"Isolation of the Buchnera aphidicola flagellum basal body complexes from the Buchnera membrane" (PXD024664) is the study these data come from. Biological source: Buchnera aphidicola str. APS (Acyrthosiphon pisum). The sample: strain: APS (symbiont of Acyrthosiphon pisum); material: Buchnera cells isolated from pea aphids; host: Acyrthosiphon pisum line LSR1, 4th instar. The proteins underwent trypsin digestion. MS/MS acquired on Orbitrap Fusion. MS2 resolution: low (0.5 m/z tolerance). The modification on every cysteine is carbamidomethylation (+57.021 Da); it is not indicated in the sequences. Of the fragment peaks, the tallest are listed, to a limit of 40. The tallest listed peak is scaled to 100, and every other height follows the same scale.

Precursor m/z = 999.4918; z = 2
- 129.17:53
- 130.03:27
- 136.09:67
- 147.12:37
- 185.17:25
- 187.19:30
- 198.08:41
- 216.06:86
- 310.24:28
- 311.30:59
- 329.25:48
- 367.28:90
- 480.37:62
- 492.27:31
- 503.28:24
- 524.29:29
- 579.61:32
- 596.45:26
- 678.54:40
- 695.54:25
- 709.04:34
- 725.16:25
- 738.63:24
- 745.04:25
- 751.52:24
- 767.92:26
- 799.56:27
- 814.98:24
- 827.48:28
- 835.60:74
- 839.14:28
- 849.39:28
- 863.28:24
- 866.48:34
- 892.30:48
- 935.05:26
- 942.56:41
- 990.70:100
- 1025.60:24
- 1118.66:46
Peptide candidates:
1) NTIYTSSLDHDTAVIGYK (0.99)
Precursor mass error: -2.6 ppm
Matched intensity: 65%
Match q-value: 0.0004
Annotated peaks: y1-H2O+ = 129.17, Y immonium = 136.09, y1+ = 147.12, b2-H2O+ = 198.08, b2+ = 216.06, y2+ = 310.24, b3-H2O+ = 311.30, b3+ = 329.25, y3+ = 367.28, y4+ = 480.37, b4+ = 492.27, y5+ = 579.61, y14-H2O++ = 745.04, y7+ = 751.52, y15++ = 835.60, y8+ = 866.48, y16++ = 892.30, y17++ = 942.56, parent-H2O++ = 990.70, y10+ = 1118.66